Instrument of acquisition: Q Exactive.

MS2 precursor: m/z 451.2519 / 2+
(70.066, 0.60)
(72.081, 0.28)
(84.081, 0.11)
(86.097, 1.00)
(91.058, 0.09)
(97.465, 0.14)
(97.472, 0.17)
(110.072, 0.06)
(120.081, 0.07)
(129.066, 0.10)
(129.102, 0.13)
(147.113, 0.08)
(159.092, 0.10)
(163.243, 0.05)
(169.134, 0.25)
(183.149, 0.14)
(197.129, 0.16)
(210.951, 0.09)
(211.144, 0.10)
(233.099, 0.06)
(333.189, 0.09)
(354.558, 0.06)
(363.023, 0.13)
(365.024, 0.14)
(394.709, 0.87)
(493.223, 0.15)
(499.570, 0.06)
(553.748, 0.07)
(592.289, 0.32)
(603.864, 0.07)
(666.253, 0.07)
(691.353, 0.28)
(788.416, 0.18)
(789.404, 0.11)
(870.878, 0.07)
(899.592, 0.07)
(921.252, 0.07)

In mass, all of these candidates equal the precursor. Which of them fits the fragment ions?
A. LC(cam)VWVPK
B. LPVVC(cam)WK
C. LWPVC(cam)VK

B fits best. Count the b and y ions that match: 3 for A, 8 for B and 3 for C.

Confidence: 99%
Peaks accounted for:
86.10  Imm-L/I
394.71  y6²⁺
70.07  Imm-P
592.29  y4
72.08  Imm-V
691.35  y5
169.13  PV-CO internal
788.42  y6
197.13  PV internal
493.22  y3
183.15  a2
129.10  y1-H2O
84.08  Imm-K-NH3
159.09  Imm-W
211.14  b2
333.19  y2
147.11  y1